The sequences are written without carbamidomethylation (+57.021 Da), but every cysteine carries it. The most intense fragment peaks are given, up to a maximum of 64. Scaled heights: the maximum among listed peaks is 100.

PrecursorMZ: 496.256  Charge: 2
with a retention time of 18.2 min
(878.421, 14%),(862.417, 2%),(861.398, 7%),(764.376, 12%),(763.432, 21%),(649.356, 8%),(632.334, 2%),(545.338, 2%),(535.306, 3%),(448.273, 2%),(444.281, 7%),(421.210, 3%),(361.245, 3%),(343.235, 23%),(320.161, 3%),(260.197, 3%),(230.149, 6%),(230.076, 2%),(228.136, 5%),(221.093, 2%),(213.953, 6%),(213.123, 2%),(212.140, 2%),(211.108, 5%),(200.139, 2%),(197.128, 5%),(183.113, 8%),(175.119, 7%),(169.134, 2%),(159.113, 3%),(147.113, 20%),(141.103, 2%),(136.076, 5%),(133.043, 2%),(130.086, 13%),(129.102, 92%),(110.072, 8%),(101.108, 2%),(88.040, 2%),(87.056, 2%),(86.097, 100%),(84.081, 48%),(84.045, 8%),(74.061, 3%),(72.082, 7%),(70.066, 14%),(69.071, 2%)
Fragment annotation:
74.061,imm T
84.081,imm K-NH3
86.097,imm L/I
87.056,imm N
88.040,imm D
101.108,imm K
129.102,y1-H2O+
130.086,y1-NH3+
147.113,y1+
200.139,a2+
211.108,b2-NH3+
228.136,b2+
230.076,int. ND
260.197,y2+
343.235,y3-H2O+
361.245,y3+
448.273,y4+
535.306,y5+
632.334,y6-NH3+
649.356,y6+
764.376,y7+
861.398,y8-NH3+
878.421,y8+
Sequences that fit:
1. INDNSSTLK - 99%
Modified residues: none; Chemical formula: C40H70N12O17; Calculated monoisotopic mass: 990.4982 Da; Explained intensity: 74%; Bond coverage: 8 of 8; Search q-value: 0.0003; Protein match: Succinate dehydrogenase [ubiquinone] iron-sulfur subunit, mitochondrial (DPMN_124049, A0A9D4JRV0); Measured neutral mass: 990.497 Da; Order taken from the database: none

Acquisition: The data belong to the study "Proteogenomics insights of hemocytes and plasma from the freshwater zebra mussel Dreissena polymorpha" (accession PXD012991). Sample: Dreissena polymorpha. Protease for the digest: trypsin. The measurements were made on Q Exactive.